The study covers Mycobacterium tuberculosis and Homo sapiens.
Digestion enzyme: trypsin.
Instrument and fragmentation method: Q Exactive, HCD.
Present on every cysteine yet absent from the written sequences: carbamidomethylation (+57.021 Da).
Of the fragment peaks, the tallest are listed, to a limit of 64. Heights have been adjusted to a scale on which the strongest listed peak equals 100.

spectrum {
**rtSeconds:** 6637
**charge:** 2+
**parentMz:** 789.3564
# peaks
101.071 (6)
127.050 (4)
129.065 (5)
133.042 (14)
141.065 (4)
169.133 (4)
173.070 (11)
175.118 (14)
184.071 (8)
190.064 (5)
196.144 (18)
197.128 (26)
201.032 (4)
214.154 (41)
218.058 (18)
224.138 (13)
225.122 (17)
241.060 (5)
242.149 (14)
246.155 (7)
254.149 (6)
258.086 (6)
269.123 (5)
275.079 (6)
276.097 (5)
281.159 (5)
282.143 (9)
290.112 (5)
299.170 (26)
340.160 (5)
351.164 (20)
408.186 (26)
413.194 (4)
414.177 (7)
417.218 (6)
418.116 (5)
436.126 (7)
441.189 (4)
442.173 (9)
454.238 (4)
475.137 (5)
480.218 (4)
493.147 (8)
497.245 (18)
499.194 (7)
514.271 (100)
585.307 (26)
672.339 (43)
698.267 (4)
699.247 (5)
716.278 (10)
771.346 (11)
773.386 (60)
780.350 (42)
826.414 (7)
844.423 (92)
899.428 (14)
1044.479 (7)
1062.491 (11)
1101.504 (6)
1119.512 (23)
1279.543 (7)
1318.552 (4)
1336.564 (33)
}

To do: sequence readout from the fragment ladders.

With a charge of 2+, the precursor at m/z 789.3564 amounts to 1576.698 Da as a neutral molecule.

y ladder from the C-terminus, baseline water + proton = 19.018:
y1 175.118: +156.100 = R
y2 246.155: +71.037 = A
y4 417.218: +171.063 = possibly G + N
y5 514.271: +97.053 = P
y6 585.307: +71.036 = A
y7 672.339: +87.032 = S
y8 773.386: +101.047 = T
y9 844.423: +71.037 = A
y? 1062.491: +218.068 = possibly A + M(+15.99), or M + S
y? 1119.512: +57.021 = G
y? 1279.543: +160.031 = C(+57.02)
y? 1336.564: +57.021 = G
The last y ion falls 241.14 short of MH+, which corresponds to possibly L/I + Q

b series read N-terminus first; origin at a proton (1.007):
b2 242.149: +241.142 = possibly L/I + Q
b3 299.170: +57.021 = G

Putting the steps together: [241.142 Da]GCG[218.068 Da]ATSAP[171.063 Da]AR. This is not a full sequence.

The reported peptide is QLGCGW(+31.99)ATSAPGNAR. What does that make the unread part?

241.142: QL, 241.143 by calculation
218.068: W(+31.99), 218.069 by calculation
171.063: GN, 171.064 by calculation
Total: 1576.705 Da calculated, 1576.698 Da from the precursor.

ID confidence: probable, 90%
Interpreted peaks: 101.07 [a1] | 133.04 [imm(C(cam))] | 175.12 [y1] | 190.06 [GC-CO internal] | 214.15 [a2] | 218.06 [GC internal] | 224.14 [b2-H2O] | 225.12 [b2-NH3] | 242.15 [b2] | 246.16 [y2] | 269.12 [PGN internal] | 275.08 [GCG internal] | 276.10 [GW(+31.99) internal] | 281.16 [b3-H2O] | 282.14 [b3-NH3] | 290.11 [W(+31.99)A internal] | 299.17 [b3] | 340.16 [APGN internal] | 417.22 [y4] | 436.13 [CGW(+31.99) internal] | 441.19 [b4-H2O] | 442.17 [b4-NH3] | 493.15 [GCGW(+31.99) internal] | 497.25 [y5-NH3] | 499.19 [b5-NH3] | 514.27 [y5] | 585.31 [y6] | 672.34 [y7] | 716.28 [b6-H2O] | 773.39 [y8] | 780.35 [precursor-H2O^2] | 826.41 [y9-H2O] | 844.42 [y9] | 1044.48 [y10-H2O] | 1062.49 [y10] | 1101.50 [y11-H2O] | 1119.51 [y11] | 1279.54 [y12] | 1318.55 [y13-H2O] | 1336.56 [y13]